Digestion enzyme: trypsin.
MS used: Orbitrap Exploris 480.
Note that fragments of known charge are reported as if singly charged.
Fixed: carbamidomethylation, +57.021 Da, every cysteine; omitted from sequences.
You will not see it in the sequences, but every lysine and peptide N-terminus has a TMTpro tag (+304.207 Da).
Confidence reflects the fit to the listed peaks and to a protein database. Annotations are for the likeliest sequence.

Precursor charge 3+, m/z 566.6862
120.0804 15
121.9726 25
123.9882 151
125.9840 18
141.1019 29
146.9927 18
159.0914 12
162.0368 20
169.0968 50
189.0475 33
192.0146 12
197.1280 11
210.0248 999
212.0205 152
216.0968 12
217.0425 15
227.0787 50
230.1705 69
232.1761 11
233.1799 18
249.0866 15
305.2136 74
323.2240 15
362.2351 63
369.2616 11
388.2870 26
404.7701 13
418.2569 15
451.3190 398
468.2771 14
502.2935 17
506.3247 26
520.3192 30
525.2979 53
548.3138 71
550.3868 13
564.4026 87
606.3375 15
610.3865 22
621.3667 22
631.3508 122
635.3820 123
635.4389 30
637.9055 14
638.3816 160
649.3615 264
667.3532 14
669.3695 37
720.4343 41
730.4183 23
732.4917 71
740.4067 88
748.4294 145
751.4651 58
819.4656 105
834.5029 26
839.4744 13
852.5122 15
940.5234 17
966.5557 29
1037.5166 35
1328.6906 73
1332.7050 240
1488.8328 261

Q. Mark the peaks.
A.
- y1, 451.3190
- y2, 564.4026
- y3, 635.4389
- y4, 732.4917
- b1, 468.2771
- b2, 525.2979
- b3, 638.3816
- b4, 751.4651
- b5, 852.5122
- b6, 966.5557
- b5-H2O, 834.5029
- a3, 610.3865
- whole tag, 305.2136

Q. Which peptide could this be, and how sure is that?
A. YGLLTNPALK
Reliability: 99%

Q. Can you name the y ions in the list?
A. y1, y2, y3 and y4.

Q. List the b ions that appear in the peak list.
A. b1, b2, b3, b4, b5 and b6.

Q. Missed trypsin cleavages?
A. Missed sites: 0.

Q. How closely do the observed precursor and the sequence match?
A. With a calculated m/z of 566.6864, the error comes to -0.3 ppm.